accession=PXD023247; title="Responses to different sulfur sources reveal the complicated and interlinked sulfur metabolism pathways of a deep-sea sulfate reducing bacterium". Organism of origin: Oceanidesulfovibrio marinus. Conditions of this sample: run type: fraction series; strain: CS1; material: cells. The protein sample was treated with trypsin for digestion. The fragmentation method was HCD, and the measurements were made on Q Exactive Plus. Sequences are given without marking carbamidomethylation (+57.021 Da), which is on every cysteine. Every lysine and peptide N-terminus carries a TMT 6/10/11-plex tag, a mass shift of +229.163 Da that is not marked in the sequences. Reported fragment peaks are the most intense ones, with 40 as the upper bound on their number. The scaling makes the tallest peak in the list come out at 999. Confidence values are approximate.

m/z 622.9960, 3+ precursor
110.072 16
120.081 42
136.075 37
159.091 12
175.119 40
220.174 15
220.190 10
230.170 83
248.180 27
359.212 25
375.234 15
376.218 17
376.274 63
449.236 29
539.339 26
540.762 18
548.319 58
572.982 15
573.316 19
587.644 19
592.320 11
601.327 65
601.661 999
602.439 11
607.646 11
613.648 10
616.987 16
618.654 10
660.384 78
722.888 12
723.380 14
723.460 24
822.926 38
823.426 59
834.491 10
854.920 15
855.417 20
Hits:
1. EFSPGM(ox)VEAIYK, carrying a sodium ion in place of a proton (+21.982 Da) at an undetermined site (prob. 0.35)
Measured neutral mass: 1865.966 Da
Peak annotations: 120.081 immonium F; 136.075 immonium Y; 230.170 whole tag; 359.212 b1; 376.274 y1; 539.339 y2; 601.661 precursor-CH4SO+++; 616.987 precursor-H2O+++; 723.460 y4